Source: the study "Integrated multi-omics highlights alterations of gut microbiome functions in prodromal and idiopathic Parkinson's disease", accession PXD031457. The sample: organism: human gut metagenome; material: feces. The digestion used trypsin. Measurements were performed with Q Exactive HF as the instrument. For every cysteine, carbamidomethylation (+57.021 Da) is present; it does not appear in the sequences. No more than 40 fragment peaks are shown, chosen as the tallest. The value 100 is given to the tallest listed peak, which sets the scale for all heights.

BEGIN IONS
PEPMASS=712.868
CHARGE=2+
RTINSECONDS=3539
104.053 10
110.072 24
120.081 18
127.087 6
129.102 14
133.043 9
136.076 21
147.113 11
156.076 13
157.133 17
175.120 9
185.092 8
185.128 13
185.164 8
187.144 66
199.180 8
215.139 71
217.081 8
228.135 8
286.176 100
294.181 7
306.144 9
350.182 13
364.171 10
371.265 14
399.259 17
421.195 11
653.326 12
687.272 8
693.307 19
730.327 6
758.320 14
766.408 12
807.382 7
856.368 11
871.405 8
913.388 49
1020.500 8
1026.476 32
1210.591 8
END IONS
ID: TIAIIGYGSQGHAH
Estimated confidence: secure
Monoisotopic mass: 1423.7208 Da
Cleavages seen: 9 of 13
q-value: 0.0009
Peptide ends: one end was not made by the enzyme
Matched peaks:
110.072	imm. H
136.076	imm. Y
156.076	y1
157.133	internal IA-CO
185.128	internal IA
187.144	a2
215.139	b2
286.176	b3
364.171	y3
371.265	a4
399.259	b4
421.195	y4
693.307	y7
856.368	y8
913.388	y9
1026.476	y10
1210.591	y12